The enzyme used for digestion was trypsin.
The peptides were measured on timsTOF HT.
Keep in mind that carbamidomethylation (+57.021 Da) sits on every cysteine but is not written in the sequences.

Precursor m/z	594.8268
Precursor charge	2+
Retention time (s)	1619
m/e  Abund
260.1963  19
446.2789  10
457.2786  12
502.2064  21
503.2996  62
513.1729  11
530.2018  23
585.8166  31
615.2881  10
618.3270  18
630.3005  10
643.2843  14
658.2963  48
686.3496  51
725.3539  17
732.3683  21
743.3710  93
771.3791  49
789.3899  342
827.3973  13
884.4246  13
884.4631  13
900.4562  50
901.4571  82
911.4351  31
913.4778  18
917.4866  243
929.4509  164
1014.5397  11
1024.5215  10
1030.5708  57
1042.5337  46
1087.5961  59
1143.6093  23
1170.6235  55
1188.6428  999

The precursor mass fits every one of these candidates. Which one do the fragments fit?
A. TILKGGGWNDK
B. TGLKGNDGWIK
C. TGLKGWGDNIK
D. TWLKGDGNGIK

Choose B, TGLKGNDGWIK. b and y ions matched: 2 for A, 14 for B, 9 for C and 4 for D.

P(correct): 99%
Fragment annotation: 260.1963 = y2 | 446.2789 = y3 | 457.2786 = b5 | 503.2996 = y4 | 585.8166 = parent-H2O++ | 618.3270 = y5 | 686.3496 = b7 | 725.3539 = b8-H2O | 732.3683 = y6 | 743.3710 = b8 | 771.3791 = y7-H2O | 789.3899 = y7 | 900.4562 = y8-NH3 | 901.4571 = a9 | 911.4351 = b9-H2O | 917.4866 = y8 | 929.4509 = b9 | 1014.5397 = a10 | 1024.5215 = b10-H2O | 1030.5708 = y9 | 1042.5337 = b10 | 1087.5961 = y10 | 1188.6428 = parent